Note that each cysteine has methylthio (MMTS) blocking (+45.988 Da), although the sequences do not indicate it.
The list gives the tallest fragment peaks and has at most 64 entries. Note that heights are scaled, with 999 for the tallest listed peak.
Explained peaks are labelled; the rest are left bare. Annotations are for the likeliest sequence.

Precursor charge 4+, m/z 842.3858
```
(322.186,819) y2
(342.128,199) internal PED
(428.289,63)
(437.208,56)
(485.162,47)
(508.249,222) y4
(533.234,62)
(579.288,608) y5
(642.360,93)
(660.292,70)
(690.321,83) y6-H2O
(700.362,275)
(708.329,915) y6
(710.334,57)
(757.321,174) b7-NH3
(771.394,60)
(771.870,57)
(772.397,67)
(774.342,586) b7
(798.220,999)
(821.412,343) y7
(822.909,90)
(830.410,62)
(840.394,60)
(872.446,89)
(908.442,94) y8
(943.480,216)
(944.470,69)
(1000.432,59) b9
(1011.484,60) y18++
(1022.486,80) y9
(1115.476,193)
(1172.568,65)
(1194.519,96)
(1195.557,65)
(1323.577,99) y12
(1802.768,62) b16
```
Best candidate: KAMEEANPEDTEETLNKIEGDNSLEAADFR
Confidence in the match: very strong
Mods: none; Theoretical neutral mass: 3365.5205 Da; Precursor mass error: -1.9 ppm; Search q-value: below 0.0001; From protein: 1,3-beta-glucan synthase component FKS1 (FKS1, P38631); Residues: 259-288; Precursor neutral mass: 3365.514 Da

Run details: Organism of origin: Saccharomyces cerevisiae. Sample conditions: material: whole cell lysate, affinity pulldown eluate; medium: YPD; time: mid-exponential phase. Digestion of the proteins employed trypsin. Spectra from Q Exactive.